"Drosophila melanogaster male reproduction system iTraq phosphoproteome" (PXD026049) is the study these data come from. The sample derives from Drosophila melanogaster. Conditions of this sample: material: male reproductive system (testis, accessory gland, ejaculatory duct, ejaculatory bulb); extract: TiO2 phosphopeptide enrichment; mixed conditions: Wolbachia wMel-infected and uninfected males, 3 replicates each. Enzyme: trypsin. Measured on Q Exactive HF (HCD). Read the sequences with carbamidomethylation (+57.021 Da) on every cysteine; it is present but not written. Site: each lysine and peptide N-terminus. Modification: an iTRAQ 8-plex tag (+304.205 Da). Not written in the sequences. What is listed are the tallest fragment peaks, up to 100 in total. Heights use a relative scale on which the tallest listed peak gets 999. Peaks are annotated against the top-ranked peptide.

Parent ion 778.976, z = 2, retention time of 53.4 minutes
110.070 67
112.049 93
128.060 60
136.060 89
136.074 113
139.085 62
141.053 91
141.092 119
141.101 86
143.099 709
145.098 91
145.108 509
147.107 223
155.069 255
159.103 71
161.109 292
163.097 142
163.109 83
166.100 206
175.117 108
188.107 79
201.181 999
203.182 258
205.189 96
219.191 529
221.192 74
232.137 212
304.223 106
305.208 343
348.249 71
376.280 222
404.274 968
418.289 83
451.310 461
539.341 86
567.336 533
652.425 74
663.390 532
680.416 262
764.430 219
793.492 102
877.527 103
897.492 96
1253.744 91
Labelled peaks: 136.074 -> immonium Y, 305.208 -> tag ion, 376.280 -> a1, 404.274 -> b1, 451.310 -> y1, 539.341 -> a2, 567.336 -> b2, 652.425 -> a3, 663.390 -> y3, 680.416 -> b3, 764.430 -> y4, 793.492 -> b4, 877.527 -> y5
Interpretation: VYILTPDK (near certain, 98%)
Formula: C59[13C]14H121N15[15N]2O19 | Order not fixed by the main ion series: P6-D7